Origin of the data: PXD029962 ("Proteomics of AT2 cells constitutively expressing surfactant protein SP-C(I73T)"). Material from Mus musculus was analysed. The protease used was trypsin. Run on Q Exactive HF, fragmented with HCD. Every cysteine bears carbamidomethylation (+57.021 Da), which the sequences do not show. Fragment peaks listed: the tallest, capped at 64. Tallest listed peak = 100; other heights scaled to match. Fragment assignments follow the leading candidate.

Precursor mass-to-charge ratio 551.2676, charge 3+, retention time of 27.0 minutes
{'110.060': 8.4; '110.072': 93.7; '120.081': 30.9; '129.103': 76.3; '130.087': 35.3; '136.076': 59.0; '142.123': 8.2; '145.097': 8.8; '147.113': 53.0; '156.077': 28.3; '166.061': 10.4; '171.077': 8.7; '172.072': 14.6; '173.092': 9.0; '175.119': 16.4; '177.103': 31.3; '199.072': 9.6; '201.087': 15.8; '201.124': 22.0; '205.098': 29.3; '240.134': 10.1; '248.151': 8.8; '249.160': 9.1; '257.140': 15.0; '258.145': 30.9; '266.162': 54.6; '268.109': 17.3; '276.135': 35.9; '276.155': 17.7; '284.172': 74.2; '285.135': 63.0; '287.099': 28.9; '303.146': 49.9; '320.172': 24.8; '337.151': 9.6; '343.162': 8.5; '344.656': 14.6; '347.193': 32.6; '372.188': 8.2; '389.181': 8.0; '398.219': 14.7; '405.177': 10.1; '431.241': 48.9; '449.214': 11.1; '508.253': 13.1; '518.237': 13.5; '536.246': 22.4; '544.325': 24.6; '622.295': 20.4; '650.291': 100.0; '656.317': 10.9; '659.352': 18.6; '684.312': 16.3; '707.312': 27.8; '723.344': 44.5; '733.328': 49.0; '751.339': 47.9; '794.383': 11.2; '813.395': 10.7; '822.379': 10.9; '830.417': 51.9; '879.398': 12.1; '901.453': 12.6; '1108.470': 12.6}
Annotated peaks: 110.072 -> Imm-H, 120.081 -> Imm-F, 129.103 -> y1-H2O, 130.087 -> y1-NH3, 136.076 -> Imm-Y, 145.097 -> int(TA-CO), 147.113 -> y1, 172.072 -> int(GN), 173.092 -> int(TA), 257.140 -> int(FH-CO), 266.162 -> y2-H2O, 284.172 -> y2, 285.135 -> int(FH), 287.099 -> int(GND), 303.146 -> b2-NH3, 320.172 -> b2, 343.162 -> int(NDI), 398.219 -> int(IFH), 431.241 -> y3, 449.214 -> b3, 508.253 -> a4, 518.237 -> b4-H2O, 536.246 -> b4, 544.325 -> y4, 622.295 -> a5, 650.291 -> b5, 659.352 -> y5, 723.344 -> a6, 733.328 -> b6-H2O, 751.339 -> b6, 794.383 -> a7, 813.395 -> y7-NH3, 822.379 -> b7, 830.417 -> y7, 879.398 -> b8, 901.453 -> y8, 1108.470 -> b10
Proposed peptide: YRESNTAGNDIFHK - 99%
Elemental formula: C71H106N22O24 | Calculated monoisotopic mass: 1650.7750 Da | Precursor error: +3.6 ppm | Intensity explained: 73% | Bond coverage: 12 of 13 | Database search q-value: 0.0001 | Source protein: Chloride intracellular channel protein 3 (Clic3, Q9D7P7) | Species: Mus musculus